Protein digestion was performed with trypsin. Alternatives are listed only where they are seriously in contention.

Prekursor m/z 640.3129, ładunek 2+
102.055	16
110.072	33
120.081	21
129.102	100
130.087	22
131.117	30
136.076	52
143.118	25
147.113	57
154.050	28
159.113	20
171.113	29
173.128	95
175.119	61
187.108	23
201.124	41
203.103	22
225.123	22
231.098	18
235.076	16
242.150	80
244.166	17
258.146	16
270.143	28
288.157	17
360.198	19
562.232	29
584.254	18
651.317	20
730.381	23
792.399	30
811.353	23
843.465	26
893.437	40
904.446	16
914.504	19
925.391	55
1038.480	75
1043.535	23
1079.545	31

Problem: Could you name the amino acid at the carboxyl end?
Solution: That is arginine (R).

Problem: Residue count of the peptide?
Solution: 10 residues long.

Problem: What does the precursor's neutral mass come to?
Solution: It is 1278.611 Da, since (m/z − 1.00728) × 2 gives that value.

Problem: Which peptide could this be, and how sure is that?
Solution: IQINC(cam)YQGQR [confident, 99%]

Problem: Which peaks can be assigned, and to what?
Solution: 242.150 b2, 1038.480 y8, 175.119 y1, 925.391 y7, 136.076 immonium Y, 811.353 y6, 225.123 b2-NH3, 651.317 y5, 360.198 y3

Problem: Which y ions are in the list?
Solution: y1, y3, y5, y6, y7 and y8.

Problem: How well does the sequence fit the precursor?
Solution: The m/z calculates to 640.3142, so the error is -2.1 ppm.

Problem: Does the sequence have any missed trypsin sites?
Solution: No.

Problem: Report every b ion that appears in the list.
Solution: b2.